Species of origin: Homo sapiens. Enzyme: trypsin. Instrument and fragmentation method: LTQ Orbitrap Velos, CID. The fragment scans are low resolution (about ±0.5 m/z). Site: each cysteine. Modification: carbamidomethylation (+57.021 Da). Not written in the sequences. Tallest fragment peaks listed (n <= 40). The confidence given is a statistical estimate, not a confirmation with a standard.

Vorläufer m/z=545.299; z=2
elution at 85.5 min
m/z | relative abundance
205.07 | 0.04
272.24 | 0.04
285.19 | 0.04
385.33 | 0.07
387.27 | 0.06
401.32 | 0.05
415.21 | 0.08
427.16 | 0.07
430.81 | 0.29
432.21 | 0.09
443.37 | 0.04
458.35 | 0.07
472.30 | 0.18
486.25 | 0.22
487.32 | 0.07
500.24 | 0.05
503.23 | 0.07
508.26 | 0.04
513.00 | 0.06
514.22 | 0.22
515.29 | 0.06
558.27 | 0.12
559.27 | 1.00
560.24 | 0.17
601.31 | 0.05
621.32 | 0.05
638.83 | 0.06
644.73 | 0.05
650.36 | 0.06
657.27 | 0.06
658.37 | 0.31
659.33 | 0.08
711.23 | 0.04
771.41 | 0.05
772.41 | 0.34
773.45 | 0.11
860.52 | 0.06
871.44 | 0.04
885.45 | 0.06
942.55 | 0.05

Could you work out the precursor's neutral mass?
The neutral mass is 1088.583 Da, from (m/z − 1.00728) × 2.

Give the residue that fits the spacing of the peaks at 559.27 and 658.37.
Gap of 99.10 observed, consistent with residue mass 99.07 for valine (V).

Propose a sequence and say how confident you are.
FGLNVSSISR(+10) (prob. 0.99)

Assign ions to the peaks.
272.24 -> y2, 385.33 -> y3, 472.30 -> y4, 559.27 -> y5, 658.37 -> y6, 772.41 -> y7, 885.45 -> y8, 443.37 -> y8^2, 942.55 -> y9, 205.07 -> b2, 432.21 -> b4, 415.21 -> b4-17, 514.22 -> b5-17, 601.31 -> b6-17, 515.29 -> b5-17 iso1, 560.24 -> y5 iso1, 659.33 -> y6 iso1, 773.45 -> y7 iso1

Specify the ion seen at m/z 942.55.
m/z 942.55 is y9: the last 9 residues (GLNVSSISR), charge 1+.

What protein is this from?
SAP domain-containing ribonucleoprotein (SARNP, P82979), residues 157 to 166.

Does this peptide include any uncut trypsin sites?
No.

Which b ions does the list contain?
b2 and b4.